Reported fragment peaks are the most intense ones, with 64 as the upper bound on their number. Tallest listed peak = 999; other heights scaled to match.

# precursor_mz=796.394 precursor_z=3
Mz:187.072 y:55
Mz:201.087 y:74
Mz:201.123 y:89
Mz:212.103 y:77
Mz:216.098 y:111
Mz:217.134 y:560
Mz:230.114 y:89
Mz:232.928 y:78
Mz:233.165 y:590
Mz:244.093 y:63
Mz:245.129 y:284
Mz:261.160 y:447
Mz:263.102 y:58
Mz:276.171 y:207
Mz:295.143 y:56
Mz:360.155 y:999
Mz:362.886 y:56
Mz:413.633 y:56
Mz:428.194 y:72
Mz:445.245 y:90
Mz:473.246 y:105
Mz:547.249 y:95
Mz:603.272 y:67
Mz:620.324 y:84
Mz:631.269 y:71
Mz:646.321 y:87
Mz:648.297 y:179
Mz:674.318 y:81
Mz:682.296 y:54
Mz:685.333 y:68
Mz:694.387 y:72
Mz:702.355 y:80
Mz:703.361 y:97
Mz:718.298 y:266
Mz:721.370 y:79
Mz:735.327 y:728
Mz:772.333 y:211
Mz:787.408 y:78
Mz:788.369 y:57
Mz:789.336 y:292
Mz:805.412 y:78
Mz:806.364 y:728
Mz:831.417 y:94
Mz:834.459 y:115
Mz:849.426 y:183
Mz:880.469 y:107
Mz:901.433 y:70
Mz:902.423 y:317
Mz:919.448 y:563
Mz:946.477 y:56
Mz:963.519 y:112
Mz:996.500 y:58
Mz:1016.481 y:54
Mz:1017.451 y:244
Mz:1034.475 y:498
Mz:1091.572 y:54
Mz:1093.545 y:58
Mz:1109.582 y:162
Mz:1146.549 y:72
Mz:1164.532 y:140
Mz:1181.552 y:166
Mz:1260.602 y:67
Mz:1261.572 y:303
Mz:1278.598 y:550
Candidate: IFFKGTWTQPFDLASTREEN (almost certain)
Modified residues: none; Molecular formula: C110H159N27O33; Monoisotopic mass: 2386.1594 Da; Source protein: Corticosteroid-binding globulin (SERPINA6, P08185); Residues: 201-220; Species: Homo sapiens; Neutral mass: 2386.160 Da; Order not fixed by the main ion series: I1-F2, F3-T6, T8-Q9, R17-N20
Marked peaks:
Mz:187.072 y:55 label:unknown
Mz:201.087 y:74 label:unknown
Mz:201.123 y:89 label:unknown
Mz:212.103 y:77 label:int TQ-H2O
Mz:216.098 y:111 label:unknown
Mz:217.134 y:560 label:int PF-CO
Mz:230.114 y:89 label:int TQ
Mz:232.928 y:78 label:unknown
Mz:233.165 y:590 label:a2
Mz:244.093 y:63 label:y2-H2O
Mz:245.129 y:284 label:int PF
Mz:261.160 y:447 label:b2
Mz:263.102 y:58 label:int FD
Mz:276.171 y:207 label:int FK
Mz:295.143 y:56 label:int FF
Mz:360.155 y:999 label:int PFD
Mz:362.886 y:56 label:unknown
Mz:413.633 y:56 label:unknown
Mz:428.194 y:72 label:unknown
Mz:445.245 y:90 label:unknown
Mz:473.246 y:105 label:unknown
Mz:547.249 y:95 label:y4
Mz:603.272 y:67 label:unknown
Mz:620.324 y:84 label:unknown
Mz:631.269 y:71 label:y5-NH3
Mz:646.321 y:87 label:unknown
Mz:648.297 y:179 label:y5
Mz:674.318 y:81 label:unknown
Mz:682.296 y:54 label:unknown
Mz:685.333 y:68 label:unknown
Mz:694.387 y:72 label:b6
Mz:702.355 y:80 label:unknown
Mz:703.361 y:97 label:unknown
Mz:718.298 y:266 label:y6-NH3
Mz:721.370 y:79 label:unknown
Mz:735.327 y:728 label:y6
Mz:772.333 y:211 label:unknown
Mz:787.408 y:78 label:unknown
Mz:788.369 y:57 label:unknown
Mz:789.336 y:292 label:y7-NH3
Mz:805.412 y:78 label:unknown
Mz:806.364 y:728 label:y7
Mz:831.417 y:94 label:unknown
Mz:834.459 y:115 label:unknown
Mz:849.426 y:183 label:unknown
Mz:880.469 y:107 label:b7
Mz:901.433 y:70 label:y8-H2O
Mz:902.423 y:317 label:y8-NH3
Mz:919.448 y:563 label:y8
Mz:946.477 y:56 label:unknown
Mz:963.519 y:112 label:b8-H2O
Mz:996.500 y:58 label:unknown
Mz:1016.481 y:54 label:unknown
Mz:1017.451 y:244 label:y9-NH3
Mz:1034.475 y:498 label:y9
Mz:1091.572 y:54 label:b9-H2O
Mz:1093.545 y:58 label:unknown
Mz:1109.582 y:162 label:b9
Mz:1146.549 y:72 label:unknown
Mz:1164.532 y:140 label:y10-NH3
Mz:1181.552 y:166 label:y10
Mz:1260.602 y:67 label:y11-H2O
Mz:1261.572 y:303 label:y11-NH3
Mz:1278.598 y:550 label:y11

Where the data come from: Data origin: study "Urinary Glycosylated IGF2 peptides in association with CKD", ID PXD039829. Species: Homo sapiens. Conditions of this sample: material: urine; method: CE-MS/MS, Orbitrap Velos, positive mode, HCD. Undigested sample; no protease applied.